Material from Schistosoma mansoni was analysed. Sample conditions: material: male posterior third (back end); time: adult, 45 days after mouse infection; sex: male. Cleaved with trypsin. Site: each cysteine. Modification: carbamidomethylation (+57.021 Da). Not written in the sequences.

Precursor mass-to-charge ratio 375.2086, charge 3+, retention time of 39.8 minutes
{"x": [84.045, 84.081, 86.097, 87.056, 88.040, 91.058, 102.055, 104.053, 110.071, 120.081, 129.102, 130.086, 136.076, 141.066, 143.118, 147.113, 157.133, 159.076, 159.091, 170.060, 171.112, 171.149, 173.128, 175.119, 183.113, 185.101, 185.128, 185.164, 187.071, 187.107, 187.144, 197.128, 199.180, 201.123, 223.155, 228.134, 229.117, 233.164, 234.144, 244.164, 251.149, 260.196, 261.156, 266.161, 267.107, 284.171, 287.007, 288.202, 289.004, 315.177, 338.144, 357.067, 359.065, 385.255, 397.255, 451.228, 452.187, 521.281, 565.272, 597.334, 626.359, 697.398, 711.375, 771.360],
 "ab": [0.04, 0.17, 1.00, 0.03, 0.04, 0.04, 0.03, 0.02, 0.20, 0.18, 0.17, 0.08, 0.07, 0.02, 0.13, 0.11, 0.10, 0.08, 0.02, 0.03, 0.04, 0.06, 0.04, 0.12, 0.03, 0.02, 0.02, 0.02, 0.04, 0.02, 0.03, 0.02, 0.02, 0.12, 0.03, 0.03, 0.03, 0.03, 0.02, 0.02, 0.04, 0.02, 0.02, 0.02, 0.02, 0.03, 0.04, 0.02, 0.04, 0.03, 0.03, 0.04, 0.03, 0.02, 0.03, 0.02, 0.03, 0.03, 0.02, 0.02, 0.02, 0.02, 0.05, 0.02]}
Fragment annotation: 147.11 (y1 +K); 260.20 (y2 +I); 397.26 (y3 +H); 597.33 (y5 +AE); 711.38 (y6 +N); 229.12 (b2 +ID); 129.10 (y1-H2O); 130.09 (y1-NH3); 201.12 (a2); 157.13 (int AL-CO); 159.08 (int DA-CO); 185.13 (int AL); 187.07 (int DA); 223.16 (int HI-CO); 228.13 (int LN); 251.15 (int HI); 267.11 (int EH); 338.14 (int AEH); 451.23 (int AEHI); 452.19 (int NAEH); 84.05 (Imm-E-H2O); 84.08 (Imm-K-NH3); 86.10 (Imm-L/I); 87.06 (Imm-N); 88.04 (Imm-D); 102.06 (Imm-E); 110.07 (Imm-H)
Proposed peptide: IDALNAEHIK 99%
Modifications: none | Formula: C49H82N14O16 | Precursor error: +0.6 ppm | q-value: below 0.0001 | Protein: Mitochondrial-processing peptidase subunit beta (A0A3Q0KC72) | Position in protein: 427-436 | Organism: Schistosoma mansoni | Order not shown by the fragments: I1-D2, A3-L4, A6-E7